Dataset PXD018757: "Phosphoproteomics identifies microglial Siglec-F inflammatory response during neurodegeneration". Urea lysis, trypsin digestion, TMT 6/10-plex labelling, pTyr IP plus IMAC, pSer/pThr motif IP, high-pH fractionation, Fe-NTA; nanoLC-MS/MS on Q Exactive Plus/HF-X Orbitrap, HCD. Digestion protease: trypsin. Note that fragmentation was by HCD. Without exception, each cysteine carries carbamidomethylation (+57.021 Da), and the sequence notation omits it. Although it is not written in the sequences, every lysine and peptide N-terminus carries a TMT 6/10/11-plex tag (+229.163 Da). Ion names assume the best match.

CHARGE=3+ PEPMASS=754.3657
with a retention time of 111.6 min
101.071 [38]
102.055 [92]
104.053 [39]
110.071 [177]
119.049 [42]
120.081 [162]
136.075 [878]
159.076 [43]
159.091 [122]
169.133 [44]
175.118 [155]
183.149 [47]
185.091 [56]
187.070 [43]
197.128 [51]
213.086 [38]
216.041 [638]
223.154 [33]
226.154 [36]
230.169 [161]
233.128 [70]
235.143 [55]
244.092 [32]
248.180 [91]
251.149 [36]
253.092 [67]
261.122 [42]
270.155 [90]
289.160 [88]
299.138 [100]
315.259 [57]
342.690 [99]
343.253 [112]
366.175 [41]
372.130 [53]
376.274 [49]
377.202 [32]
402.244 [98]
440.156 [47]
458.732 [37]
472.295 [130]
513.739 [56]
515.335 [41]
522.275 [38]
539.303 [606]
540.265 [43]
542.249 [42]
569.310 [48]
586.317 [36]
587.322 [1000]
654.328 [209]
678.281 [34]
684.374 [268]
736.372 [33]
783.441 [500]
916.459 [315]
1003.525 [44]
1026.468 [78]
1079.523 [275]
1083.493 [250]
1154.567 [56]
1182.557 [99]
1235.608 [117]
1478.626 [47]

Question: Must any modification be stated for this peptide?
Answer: Modified: yes (phosphorylation on Y6).

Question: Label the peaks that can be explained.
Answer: 175.12 = y1 | 289.16 = y2 | 402.24 = y3 | 539.30 = y4 | 270.16 = y4^2 | 654.33 = y5 | 377.20 = y6^2 | 916.46 = y7 | 458.73 = y7^2 | 1079.52 = y8 | 540.27 = y8^2 | 1235.61 = y10 | 343.25 = b1 | 472.30 = b2 | 587.32 = b3 | 684.37 = b4 | 783.44 = b5 | 1026.47 = b6 | 1083.49 = b7 | 1182.56 = b8 | 522.28 = y4-NH3 | 736.37 = y6-NH3 | 569.31 = b3-H2O | 315.26 = a1 | 1154.57 = a8 | 169.13 = PV-CO internal | 185.09 = DP-CO internal | 197.13 = PV internal | 213.09 = DP internal | 223.15 = HI-CO internal | 251.15 = HI internal | 253.09 = DH internal | 366.18 = DHI internal | 440.16 = PVY[+79.9663] internal | 102.06 = imm(E) | 110.07 = imm(H) | 136.08 = imm(Y) | 216.04 = imm(Y(ph)) | 230.17 = whole tag

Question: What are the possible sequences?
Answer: IEDPVY[+79.9663]GVYYVDHINR [0.99]

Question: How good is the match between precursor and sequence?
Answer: The theoretical m/z is 754.3662, which gives an error of -0.7 ppm.

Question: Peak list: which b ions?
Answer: b1, b2, b3, b4, b5, b6, b7 and b8.